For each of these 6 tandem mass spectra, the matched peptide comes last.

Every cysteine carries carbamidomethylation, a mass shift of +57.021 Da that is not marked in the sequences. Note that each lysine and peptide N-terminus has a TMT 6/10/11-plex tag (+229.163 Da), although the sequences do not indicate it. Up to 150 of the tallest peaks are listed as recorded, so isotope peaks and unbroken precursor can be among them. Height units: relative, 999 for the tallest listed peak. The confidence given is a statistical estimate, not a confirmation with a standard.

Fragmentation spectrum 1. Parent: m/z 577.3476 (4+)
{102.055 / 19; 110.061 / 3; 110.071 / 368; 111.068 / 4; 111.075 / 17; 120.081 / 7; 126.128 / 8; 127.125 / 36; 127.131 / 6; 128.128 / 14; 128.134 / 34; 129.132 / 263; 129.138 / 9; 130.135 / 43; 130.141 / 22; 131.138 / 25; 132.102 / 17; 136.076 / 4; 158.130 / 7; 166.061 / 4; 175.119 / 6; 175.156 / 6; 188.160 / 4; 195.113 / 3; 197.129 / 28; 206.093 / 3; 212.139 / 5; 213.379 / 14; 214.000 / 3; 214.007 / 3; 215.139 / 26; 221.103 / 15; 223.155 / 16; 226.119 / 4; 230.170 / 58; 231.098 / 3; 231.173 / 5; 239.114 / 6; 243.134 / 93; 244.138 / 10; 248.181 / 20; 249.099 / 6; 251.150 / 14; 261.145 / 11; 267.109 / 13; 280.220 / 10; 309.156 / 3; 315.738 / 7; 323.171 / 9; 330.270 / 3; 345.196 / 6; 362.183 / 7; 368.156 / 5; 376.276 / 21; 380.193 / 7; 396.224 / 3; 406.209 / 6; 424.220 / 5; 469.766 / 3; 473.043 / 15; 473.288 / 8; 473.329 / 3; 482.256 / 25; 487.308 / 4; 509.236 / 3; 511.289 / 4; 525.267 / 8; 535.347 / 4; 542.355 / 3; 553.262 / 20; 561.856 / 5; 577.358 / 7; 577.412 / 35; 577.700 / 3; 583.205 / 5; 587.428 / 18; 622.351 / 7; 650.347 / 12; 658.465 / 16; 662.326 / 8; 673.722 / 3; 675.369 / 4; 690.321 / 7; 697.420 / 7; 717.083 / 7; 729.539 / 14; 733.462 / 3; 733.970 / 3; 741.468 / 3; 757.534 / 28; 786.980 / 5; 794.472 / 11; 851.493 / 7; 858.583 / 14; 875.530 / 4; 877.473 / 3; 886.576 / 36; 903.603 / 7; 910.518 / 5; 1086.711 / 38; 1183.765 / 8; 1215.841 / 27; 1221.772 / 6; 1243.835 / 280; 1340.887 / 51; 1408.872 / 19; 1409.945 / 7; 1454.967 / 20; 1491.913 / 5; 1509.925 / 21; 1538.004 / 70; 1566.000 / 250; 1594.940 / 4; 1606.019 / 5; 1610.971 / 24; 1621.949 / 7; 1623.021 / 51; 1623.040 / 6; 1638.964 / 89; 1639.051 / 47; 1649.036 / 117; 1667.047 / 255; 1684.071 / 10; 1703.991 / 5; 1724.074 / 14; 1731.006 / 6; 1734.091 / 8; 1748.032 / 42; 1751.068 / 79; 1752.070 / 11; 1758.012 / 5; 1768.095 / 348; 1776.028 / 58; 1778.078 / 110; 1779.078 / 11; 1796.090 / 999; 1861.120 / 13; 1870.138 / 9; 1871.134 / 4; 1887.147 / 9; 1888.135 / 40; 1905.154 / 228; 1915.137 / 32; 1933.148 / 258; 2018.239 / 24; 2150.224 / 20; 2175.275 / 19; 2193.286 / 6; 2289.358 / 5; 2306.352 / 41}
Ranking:
1. KAVEKPPQTEHIEL (99%)
Ion assignments:
Imm-E 102.055
Imm-H 110.071
Imm-H iso1 111.075
tag reporter 126.128
tag reporter 127.125
tag reporter 127.131
tag reporter 128.128
tag reporter 128.134
tag reporter 129.132
tag reporter 129.138
tag reporter 130.135
tag reporter 130.141
tag reporter 131.138
y_1 132.102
PP internal 195.113
HI-CO internal 223.155
PQ internal 226.119
whole tag 230.170
TE internal 231.098
whole tag iso1 231.173
EH-CO internal 239.114
y_2-H2O 243.134
y_2-H2O iso1 244.138
EH-H2O internal 249.099
HI internal 251.150
y_2 261.145
EH internal 267.109
PPQ internal 323.171
EHI-H2O internal 362.183
TEH internal 368.156
EHI internal 380.193
PPQT internal 424.220
EK internal 487.308
EHIE internal 509.236
y_4 511.289
PPQTE internal 553.262
b_1 587.428
b_2 658.465
PPQTEH internal 690.321
a_3 729.539
b_3 757.534
a_4 858.583
b_4 886.576
a_5 1215.841
b_5 1243.835
b_6 1340.887
a_8 1538.004
b_8 1566.000
a_9 1639.051
b_9-H2O 1649.036
b_9 1667.047
a_10 1768.095
b_10-H2O 1778.078
b_10-H2O iso1 1779.078
b_10 1796.090
a_11 1905.154
b_11-H2O 1915.137
b_11 1933.148
b_13 2175.275

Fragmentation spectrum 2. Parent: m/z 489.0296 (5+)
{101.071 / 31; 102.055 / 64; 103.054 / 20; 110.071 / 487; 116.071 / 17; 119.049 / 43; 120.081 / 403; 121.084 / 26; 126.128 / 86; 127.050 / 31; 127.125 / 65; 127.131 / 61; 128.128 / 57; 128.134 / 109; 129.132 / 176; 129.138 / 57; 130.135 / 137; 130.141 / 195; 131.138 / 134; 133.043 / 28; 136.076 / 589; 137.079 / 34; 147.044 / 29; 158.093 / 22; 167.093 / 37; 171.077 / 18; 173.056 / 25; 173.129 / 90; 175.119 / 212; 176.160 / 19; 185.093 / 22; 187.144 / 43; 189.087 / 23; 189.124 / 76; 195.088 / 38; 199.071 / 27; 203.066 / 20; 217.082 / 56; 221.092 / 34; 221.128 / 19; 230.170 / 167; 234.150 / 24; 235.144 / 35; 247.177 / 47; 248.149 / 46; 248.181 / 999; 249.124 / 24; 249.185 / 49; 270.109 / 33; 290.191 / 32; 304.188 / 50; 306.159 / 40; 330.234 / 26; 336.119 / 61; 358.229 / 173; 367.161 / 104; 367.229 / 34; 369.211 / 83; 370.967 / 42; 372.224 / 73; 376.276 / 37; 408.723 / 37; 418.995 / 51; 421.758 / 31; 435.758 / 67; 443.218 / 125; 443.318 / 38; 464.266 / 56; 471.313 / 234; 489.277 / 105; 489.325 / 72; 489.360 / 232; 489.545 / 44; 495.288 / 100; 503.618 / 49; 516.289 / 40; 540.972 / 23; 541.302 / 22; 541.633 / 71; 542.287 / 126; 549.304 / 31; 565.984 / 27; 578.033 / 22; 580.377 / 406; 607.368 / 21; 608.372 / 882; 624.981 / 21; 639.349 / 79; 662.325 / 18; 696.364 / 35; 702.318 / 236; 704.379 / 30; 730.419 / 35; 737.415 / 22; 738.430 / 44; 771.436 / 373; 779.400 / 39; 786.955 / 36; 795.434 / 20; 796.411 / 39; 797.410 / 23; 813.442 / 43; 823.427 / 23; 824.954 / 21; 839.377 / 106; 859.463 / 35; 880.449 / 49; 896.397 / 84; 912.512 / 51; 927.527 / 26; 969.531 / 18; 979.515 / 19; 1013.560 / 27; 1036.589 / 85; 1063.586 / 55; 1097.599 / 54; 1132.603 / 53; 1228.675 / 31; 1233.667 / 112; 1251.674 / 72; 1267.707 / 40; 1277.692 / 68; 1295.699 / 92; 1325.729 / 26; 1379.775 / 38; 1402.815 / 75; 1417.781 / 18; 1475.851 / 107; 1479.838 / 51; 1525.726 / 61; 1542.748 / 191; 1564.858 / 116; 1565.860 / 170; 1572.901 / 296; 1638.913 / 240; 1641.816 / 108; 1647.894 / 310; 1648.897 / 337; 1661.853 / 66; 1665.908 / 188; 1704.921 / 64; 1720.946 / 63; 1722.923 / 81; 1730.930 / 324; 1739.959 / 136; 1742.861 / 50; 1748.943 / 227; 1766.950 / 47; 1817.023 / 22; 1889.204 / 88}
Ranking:
1. YGDSEFTVQSTTGHCVHMR (90%)
Ion assignments:
Imm-Q 101.071
Imm-E 102.055
Imm-H 110.071
Imm-F 120.081
Imm-F iso1 121.084
tag reporter 126.128
tag reporter 127.125
tag reporter 127.131
tag reporter 128.128
tag reporter 128.134
tag reporter 129.132
tag reporter 129.138
tag reporter 130.135
tag reporter 130.141
tag reporter 131.138
Imm-C(cam) 133.043
Imm-Y 136.076
Imm-Y iso1 137.079
y_1-NH3 158.093
y_1 175.119
whole tag 230.170
y_2 306.159
y_3 443.218
y_4 542.287
y_5 702.318
y_6 839.377
y_7 896.397

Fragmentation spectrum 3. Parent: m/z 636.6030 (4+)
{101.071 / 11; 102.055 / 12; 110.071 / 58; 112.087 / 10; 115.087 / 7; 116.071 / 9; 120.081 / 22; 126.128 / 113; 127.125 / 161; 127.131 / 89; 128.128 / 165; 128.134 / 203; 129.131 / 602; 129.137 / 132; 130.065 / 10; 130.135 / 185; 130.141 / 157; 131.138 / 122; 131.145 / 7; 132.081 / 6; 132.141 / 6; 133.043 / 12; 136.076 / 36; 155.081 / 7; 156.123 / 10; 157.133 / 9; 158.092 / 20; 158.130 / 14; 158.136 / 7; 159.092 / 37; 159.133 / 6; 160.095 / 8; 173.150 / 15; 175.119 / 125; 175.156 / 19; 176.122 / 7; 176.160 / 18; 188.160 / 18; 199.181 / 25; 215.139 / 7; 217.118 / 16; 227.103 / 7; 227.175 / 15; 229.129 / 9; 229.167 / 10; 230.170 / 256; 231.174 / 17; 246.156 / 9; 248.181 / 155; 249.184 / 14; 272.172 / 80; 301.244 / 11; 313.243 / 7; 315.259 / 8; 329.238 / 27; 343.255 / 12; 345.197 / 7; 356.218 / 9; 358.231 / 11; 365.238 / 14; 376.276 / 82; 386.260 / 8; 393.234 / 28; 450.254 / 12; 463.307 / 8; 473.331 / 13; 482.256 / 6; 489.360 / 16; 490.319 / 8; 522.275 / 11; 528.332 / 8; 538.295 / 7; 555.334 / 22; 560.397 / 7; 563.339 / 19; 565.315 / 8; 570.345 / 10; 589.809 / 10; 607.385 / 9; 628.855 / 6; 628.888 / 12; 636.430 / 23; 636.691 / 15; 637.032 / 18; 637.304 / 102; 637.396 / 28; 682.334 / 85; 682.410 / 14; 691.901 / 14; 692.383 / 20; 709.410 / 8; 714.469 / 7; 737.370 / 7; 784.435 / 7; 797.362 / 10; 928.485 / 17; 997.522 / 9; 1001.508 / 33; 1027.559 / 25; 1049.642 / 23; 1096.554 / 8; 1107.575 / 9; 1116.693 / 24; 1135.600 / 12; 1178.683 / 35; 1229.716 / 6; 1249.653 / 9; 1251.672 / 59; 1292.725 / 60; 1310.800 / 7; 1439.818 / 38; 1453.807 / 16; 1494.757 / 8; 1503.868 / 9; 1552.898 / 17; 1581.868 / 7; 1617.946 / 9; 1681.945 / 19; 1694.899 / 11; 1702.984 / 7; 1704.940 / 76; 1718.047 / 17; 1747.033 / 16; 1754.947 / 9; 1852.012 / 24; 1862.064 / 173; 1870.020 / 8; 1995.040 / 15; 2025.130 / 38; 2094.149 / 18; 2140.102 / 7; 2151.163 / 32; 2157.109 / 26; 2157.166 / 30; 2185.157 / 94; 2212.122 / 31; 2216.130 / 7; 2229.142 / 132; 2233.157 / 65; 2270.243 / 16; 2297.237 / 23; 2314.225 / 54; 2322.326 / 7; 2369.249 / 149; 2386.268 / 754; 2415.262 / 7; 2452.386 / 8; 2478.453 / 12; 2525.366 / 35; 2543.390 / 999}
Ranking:
1. YGLEKENPKDYCIAR (99%)
Ion assignments:
Imm-E 102.055
Imm-R-NH3 112.087
tag reporter 126.128
tag reporter 127.125
tag reporter 127.131
tag reporter 128.128
tag reporter 128.134
tag reporter 129.131
tag reporter 129.137
tag reporter 130.135
tag reporter 130.141
tag reporter 131.138
tag reporter 131.145
tag reporter iso1 132.141
Imm-C(cam) 133.043
Imm-Y 136.076
y_1-NH3 158.092
y_1 175.119
y_1 iso1 176.122
y_2-NH3 229.129
whole tag 230.170
whole tag iso1 231.174
y_2 246.156
a_1 365.238
b_1 393.234
b_2 450.254
b_3 563.339
PKD internal 570.345
y_5 682.334
b_4 692.383
y_6 797.362
b_5 1049.642
b_6 1178.683
y_8 1251.672
b_7 1292.725
y_10 1494.757
b_9 1747.033
y_11 1852.012
b_10 1862.064
b_11 2025.130
y_13 2094.149
y_14 2151.163
a_12 2157.166
b_12 2185.157
precursor 2543.390

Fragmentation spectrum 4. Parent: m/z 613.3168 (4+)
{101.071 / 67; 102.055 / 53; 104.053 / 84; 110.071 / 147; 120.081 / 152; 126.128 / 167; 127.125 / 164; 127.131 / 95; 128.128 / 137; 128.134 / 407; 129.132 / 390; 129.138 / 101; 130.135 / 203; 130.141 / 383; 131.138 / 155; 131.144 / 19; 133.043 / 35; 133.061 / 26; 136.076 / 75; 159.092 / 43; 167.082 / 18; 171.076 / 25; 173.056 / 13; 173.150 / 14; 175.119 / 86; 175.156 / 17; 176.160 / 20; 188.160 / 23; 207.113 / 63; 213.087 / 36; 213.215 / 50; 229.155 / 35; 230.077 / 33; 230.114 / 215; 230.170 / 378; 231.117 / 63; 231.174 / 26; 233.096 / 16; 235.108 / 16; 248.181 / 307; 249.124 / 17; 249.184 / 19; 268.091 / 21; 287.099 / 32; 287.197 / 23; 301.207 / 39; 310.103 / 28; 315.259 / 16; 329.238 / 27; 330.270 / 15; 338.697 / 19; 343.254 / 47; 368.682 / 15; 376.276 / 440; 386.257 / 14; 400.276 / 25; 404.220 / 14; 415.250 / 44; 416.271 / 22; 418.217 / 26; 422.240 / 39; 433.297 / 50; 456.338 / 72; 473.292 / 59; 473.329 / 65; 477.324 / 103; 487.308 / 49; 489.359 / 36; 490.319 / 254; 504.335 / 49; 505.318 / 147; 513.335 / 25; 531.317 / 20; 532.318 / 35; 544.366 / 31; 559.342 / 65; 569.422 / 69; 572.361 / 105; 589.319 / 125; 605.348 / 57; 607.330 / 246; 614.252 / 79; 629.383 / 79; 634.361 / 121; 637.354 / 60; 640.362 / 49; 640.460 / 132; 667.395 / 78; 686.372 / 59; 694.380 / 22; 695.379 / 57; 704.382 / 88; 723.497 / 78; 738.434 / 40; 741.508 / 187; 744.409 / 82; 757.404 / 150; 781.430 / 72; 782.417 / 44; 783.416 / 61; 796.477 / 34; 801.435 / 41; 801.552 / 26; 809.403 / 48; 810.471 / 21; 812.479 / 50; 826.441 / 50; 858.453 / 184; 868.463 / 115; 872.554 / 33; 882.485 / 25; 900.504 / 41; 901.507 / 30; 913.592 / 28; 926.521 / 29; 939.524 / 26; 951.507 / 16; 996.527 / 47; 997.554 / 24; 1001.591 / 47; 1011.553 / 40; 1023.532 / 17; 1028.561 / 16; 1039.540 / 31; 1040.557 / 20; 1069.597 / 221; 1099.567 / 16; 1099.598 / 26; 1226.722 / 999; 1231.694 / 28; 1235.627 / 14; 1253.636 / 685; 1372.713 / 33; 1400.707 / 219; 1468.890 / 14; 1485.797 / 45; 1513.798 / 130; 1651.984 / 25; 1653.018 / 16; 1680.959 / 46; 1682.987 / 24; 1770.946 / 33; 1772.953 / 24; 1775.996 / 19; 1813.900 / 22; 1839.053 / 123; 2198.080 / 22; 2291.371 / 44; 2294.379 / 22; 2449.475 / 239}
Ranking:
1. YYRPTEVDFLQGDCTK (99%)
Ion assignments:
Imm-Q 101.071
Imm-E 102.055
Imm-F 120.081
tag reporter 126.128
tag reporter 127.125
tag reporter 127.131
tag reporter 128.128
tag reporter 128.134
tag reporter 129.132
tag reporter 129.138
tag reporter 130.135
tag reporter 130.141
tag reporter 131.138
tag reporter 131.144
Imm-C(cam) 133.043
Imm-Y 136.076
whole tag 230.170
whole tag iso1 231.174
y_1 376.276
y_2 477.324
y_3 637.354
b_10++ 757.404
y_5 809.403
a_6 1011.553
b_6 1039.540
b_8-H2O 1235.627
b_8 1253.636
a_9 1372.713
b_9 1400.707
a_10 1485.797
b_10 1513.798
b_13 1813.900

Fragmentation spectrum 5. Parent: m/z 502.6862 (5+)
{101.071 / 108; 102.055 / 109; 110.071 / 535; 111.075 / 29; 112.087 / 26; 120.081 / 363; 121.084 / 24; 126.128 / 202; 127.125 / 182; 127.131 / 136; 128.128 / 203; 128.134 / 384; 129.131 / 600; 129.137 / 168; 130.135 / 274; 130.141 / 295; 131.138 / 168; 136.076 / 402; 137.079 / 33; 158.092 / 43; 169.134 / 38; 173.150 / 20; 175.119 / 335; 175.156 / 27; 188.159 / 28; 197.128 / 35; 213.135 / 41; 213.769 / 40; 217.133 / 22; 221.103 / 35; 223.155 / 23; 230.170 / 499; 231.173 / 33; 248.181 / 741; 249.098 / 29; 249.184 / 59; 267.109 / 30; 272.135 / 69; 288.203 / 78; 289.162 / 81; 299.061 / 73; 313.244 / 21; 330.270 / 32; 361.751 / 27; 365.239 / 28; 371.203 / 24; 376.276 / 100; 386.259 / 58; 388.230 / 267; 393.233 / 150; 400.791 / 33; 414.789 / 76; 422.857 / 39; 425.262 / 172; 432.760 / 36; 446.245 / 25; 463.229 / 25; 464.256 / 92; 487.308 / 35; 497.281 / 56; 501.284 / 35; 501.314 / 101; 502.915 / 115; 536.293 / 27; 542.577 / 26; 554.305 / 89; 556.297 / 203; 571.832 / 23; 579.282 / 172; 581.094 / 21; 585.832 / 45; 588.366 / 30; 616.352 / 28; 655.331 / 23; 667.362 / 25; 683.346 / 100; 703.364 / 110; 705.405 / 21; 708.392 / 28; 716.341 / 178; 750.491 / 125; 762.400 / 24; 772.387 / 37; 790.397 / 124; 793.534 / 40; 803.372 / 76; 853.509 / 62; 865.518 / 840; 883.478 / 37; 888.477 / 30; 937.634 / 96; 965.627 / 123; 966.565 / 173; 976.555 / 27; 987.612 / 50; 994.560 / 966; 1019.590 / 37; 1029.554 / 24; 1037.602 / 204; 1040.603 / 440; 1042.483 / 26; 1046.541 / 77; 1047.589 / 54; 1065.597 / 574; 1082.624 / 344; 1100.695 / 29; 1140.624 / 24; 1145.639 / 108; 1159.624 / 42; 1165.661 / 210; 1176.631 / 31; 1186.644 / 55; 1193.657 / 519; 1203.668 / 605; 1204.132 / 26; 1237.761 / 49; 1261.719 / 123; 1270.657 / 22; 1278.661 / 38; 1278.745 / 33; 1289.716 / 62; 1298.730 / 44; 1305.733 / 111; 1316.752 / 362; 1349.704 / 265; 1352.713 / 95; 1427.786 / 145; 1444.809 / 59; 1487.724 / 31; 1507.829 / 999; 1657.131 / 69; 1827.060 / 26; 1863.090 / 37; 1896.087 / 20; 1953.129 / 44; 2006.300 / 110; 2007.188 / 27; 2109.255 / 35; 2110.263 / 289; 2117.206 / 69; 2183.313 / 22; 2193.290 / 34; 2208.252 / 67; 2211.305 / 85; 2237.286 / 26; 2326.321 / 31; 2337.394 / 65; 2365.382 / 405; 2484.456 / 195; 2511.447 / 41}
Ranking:
1. YKDEAQLYKEEHLR (99%)
Ion assignments:
Imm-Q 101.071
Imm-E 102.055
Imm-H 110.071
Imm-H iso1 111.075
Imm-R-NH3 112.087
tag reporter 126.128
tag reporter 127.125
tag reporter 127.131
tag reporter 128.128
tag reporter 128.134
tag reporter 129.131
tag reporter 129.137
tag reporter 130.135
tag reporter 130.141
tag reporter 131.138
Imm-Y 136.076
Imm-Y iso1 137.079
y_1-NH3 158.092
y_1 175.119
y_3++ 213.135
whole tag 230.170
whole tag iso1 231.173
EH-H2O internal 249.098
EH internal 267.109
y_2 288.203
a_1 365.239
b_1 393.233
y_3 425.262
KE internal 487.308
y_4-H2O 536.293
y_4 554.305
KEE internal 616.352
y_5 683.346
b_2 750.491
b_3 865.518
a_4 966.565
b_4-H2O 976.555
b_4 994.560
a_5 1037.602
y_6 1040.603
b_5-H2O 1047.589
b_5 1065.597
a_6 1165.661
b_6-NH3 1176.631
y_7-NH3 1186.644
b_6 1193.657
y_7 1203.668
b_7-NH3 1289.716
y_8-H2O 1298.730
y_8 1316.752
y_9-NH3 1427.786
y_9 1444.809
b_9 1827.060

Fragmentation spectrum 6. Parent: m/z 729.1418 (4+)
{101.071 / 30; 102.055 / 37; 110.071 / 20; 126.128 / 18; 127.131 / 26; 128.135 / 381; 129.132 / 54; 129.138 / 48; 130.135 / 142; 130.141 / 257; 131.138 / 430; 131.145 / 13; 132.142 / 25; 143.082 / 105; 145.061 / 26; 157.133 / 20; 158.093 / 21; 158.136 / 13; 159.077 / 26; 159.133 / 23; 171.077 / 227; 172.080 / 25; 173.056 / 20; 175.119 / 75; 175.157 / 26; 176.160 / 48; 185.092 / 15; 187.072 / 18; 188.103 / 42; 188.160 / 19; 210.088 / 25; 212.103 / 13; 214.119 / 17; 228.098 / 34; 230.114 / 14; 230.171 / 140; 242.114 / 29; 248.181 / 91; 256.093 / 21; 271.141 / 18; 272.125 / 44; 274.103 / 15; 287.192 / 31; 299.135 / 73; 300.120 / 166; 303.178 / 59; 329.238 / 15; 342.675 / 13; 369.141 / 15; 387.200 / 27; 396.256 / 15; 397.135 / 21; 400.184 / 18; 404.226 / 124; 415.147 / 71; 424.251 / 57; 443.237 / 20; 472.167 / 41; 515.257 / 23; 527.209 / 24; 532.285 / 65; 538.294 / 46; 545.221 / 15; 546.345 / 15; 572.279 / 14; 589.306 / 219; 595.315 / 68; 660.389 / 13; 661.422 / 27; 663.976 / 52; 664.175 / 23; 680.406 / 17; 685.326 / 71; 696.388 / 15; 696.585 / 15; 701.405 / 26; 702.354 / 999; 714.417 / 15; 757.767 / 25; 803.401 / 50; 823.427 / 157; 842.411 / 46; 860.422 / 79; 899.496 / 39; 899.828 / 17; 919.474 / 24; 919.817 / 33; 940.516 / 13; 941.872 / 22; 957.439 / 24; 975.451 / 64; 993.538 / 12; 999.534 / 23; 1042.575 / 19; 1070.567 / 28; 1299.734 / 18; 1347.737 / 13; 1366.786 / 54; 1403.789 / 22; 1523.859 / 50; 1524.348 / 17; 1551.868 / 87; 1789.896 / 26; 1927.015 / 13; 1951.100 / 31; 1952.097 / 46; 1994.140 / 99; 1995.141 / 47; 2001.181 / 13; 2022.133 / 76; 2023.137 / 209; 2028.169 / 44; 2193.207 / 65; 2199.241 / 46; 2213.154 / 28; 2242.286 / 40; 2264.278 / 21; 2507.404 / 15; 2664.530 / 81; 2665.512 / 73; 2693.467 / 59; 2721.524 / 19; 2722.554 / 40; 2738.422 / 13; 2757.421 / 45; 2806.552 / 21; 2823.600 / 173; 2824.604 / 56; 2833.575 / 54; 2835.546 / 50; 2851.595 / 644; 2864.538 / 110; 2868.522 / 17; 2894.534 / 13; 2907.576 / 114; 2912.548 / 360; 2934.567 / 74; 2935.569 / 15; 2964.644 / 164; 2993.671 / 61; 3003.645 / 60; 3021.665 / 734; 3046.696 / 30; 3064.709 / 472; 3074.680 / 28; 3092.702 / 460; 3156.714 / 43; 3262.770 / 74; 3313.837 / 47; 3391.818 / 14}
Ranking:
1. TLQEPVARPSGASSSQTPNDKER (90%)
Ion assignments:
Imm-Q 101.071
Imm-E 102.055
tag reporter 126.128
tag reporter 127.131
tag reporter 128.135
tag reporter 129.132
tag reporter 129.138
tag reporter 130.135
tag reporter 130.141
tag reporter 131.138
tag reporter 131.145
tag reporter iso1 132.142
y_1-NH3 158.093
y_1 175.119
whole tag 230.171
y_3 661.422
b_4 701.405
y_13++ 803.401
y_15 1789.896
b_17 1927.015
y_19 2213.154

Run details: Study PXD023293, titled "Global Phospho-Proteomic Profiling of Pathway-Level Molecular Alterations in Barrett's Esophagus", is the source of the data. Origin (species): Homo sapiens. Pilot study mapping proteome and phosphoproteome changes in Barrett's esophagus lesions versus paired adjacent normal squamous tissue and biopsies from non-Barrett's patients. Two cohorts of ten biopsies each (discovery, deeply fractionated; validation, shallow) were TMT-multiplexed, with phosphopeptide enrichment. The digestion used trypsin. Tandem mass spectra were obtained on Q Exactive HF-X. These are deconvoluted peaks, so an ion of higher charge, the precursor included, can appear at its 1+ m/z.